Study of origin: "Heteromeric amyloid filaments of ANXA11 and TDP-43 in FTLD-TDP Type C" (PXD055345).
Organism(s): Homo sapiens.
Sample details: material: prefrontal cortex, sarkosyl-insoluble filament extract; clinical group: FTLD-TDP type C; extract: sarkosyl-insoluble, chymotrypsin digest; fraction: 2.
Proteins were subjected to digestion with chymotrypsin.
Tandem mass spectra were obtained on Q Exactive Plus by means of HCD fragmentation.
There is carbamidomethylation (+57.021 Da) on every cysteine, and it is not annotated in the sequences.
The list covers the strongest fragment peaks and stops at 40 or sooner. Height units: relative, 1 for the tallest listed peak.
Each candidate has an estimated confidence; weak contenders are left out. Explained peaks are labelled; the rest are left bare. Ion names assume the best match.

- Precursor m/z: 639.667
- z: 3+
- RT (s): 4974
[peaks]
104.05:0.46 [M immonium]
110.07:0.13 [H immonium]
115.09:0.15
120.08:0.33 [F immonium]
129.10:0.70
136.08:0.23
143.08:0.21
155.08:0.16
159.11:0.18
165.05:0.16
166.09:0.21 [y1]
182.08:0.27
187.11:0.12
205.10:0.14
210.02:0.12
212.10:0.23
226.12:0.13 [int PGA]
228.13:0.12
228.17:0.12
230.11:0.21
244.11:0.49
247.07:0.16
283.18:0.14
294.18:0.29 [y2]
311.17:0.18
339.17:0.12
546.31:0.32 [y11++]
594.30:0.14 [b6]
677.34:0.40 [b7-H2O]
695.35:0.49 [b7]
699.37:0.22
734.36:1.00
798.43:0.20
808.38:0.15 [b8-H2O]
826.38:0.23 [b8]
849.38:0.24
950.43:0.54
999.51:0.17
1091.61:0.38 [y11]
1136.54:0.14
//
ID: ALHGSQTMPGASSSLVVKF
Assignment confidence: 90%
Mods: none; Elemental formula: C84H137N23O26S; Monoisotopic mass: 1915.9826 Da; Bonds covered: 5 of 18; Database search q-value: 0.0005; Cleavage: one end was not made by the enzyme